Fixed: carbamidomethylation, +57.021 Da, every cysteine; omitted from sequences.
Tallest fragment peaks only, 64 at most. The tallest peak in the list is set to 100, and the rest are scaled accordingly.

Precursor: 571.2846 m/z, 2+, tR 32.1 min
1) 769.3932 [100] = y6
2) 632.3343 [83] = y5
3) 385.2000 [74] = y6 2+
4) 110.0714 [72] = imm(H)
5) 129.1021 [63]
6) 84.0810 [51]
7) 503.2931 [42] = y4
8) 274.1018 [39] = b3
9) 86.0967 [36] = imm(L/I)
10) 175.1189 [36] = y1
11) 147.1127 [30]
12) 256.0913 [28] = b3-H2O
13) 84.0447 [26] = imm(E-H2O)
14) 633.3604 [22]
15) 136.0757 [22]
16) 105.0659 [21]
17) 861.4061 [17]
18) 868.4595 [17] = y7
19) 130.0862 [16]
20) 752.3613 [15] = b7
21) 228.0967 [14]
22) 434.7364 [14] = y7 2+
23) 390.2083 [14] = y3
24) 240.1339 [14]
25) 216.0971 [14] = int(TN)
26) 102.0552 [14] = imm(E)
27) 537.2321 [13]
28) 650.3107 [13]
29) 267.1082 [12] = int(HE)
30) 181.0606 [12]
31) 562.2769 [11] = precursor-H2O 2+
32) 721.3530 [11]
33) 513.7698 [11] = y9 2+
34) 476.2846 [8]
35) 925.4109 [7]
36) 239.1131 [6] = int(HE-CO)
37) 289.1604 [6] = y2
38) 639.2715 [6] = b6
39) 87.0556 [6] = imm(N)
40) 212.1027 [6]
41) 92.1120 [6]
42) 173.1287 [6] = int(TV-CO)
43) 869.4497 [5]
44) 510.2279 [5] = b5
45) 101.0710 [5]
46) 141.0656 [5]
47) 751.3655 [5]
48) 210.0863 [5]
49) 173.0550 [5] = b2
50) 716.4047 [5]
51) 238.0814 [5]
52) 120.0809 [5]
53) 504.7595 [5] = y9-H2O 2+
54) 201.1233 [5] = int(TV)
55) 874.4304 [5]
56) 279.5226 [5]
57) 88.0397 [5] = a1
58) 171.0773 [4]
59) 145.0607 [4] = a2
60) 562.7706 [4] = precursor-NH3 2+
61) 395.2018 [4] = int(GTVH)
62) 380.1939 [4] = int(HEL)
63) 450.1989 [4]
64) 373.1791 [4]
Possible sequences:
* DGTVHELTNR	0.99
Error: +2.0 ppm; Backbone bonds with an ion: 9 of 9; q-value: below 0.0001; Protein match: Exocyst complex component 7 (MEDL_54941, A0A8S3UAF4); Residues: 431-440; Species: Mytilus edulis; Neutral mass: 1140.555 Da

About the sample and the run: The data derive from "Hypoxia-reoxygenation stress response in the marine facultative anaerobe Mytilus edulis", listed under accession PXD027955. The sample was prepared from Mytilus edulis. The sample: material: digestive gland mitochondria; extract: phosphoprotein enrichment; treatment: hypoxia-reoxygenation (10 min anoxia, 15 min reoxygenation). The proteins were cleaved with trypsin. Spectra from Q Exactive.